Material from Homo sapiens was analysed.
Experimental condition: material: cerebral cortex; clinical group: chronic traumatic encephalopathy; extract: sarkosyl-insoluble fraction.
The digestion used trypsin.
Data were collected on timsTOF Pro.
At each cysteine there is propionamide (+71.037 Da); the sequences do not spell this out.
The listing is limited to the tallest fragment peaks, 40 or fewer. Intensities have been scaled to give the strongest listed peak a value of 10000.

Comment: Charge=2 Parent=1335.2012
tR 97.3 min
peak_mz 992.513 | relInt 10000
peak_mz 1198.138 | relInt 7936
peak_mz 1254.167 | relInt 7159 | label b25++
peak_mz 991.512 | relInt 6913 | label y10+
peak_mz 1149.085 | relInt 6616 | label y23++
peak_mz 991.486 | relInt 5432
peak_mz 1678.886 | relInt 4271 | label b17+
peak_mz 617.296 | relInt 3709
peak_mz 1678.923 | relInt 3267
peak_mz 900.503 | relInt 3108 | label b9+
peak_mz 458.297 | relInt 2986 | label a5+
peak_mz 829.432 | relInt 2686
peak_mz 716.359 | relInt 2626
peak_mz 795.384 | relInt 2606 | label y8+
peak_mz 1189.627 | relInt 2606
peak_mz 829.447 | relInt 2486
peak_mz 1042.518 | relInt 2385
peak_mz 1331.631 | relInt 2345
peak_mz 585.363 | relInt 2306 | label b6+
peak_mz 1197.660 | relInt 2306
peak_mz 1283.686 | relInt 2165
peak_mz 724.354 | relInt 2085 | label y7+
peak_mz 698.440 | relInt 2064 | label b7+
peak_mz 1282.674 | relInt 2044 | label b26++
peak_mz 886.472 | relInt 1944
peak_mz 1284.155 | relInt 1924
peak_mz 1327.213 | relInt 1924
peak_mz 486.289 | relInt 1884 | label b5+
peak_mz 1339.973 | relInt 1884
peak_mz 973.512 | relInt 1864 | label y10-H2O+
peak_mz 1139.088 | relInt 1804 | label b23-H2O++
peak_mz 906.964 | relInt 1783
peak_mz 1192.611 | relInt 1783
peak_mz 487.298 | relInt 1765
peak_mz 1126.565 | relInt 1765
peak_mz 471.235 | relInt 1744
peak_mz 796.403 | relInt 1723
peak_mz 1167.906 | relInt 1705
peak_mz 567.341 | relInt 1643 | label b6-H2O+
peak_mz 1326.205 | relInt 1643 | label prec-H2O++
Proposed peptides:
1. TLTGIVIDSGDGVTHVIPVAEGYVIGS | strong, 90%
PTMs: none | Chemical formula: C119H193N29O40 | Explained intensity: 42% | Cleavages seen: 10 of 26 | Peptide ends: one end was not made by the enzyme